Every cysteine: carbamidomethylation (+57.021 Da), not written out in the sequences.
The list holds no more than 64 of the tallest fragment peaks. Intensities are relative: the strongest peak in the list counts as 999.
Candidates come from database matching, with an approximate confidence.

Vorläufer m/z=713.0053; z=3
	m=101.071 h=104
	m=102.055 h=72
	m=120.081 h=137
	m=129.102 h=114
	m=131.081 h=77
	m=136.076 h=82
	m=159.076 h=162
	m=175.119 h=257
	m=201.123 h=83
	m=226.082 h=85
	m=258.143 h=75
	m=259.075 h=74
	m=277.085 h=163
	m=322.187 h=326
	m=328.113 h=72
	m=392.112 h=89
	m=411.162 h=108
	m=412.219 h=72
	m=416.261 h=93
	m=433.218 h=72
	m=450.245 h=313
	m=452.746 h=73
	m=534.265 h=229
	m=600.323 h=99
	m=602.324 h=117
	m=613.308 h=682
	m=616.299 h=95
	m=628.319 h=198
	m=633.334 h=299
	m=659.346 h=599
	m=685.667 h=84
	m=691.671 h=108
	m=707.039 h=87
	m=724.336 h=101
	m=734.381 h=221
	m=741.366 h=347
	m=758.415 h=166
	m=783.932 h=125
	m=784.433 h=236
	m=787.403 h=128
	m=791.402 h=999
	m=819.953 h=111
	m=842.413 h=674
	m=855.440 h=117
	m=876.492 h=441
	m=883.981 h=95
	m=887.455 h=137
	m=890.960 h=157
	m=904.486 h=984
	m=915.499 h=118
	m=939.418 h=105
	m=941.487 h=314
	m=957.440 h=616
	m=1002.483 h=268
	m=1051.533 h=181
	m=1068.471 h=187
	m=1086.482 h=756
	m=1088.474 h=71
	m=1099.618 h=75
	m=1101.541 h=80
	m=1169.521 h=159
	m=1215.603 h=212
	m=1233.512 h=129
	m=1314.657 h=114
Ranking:
  TRFEVTGLM(+15.99)EDTQYQFR: 0.99
PTMs: oxidation on M9
Monoisotopic mass: 2135.9946 Da
Error: -0.2 ppm
Matched intensity: 67%
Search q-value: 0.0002
Protein match: Titin (TTN, Q8WZ42)
Protein positions: 20574-20590
Order not shown by the fragments: T1-E4
Ions assigned:
101.071	Imm-Q
102.055	Imm-E
120.081	Imm-F
131.081	int. TG-CO
136.076	Imm-Y
159.076	int. TG
175.119	y1
201.123	int. VT
258.143	int. VTG
259.075	int. M(+15.99)E-H2O
277.085	int. M(+15.99)E
322.187	y2
392.112	int. M(+15.99)ED
433.218	y3-NH3
450.245	y3
452.746	b8^2
534.265	b4
613.308	y4
633.334	b5
691.671	precursor-CH4SO^3
724.336	y5-NH3
734.381	b6
741.366	y5
791.402	b7
842.413	y6
876.492	a8
887.455	b8-NH3
904.486	b8
957.440	y7
1068.471	y8-H2O
1086.482	y8
1169.521	y9-CH4SO
1233.512	y9

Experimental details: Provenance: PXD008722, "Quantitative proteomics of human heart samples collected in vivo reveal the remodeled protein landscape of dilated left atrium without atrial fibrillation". The biological material was derived from Homo sapiens. Conditions of this sample: material: right atrium biopsy; clinical group: mitral valve regurgitation; fraction: 1. Peptides were produced with trypsin as the protease. Instrument = Q Exactive; fragmentation = HCD.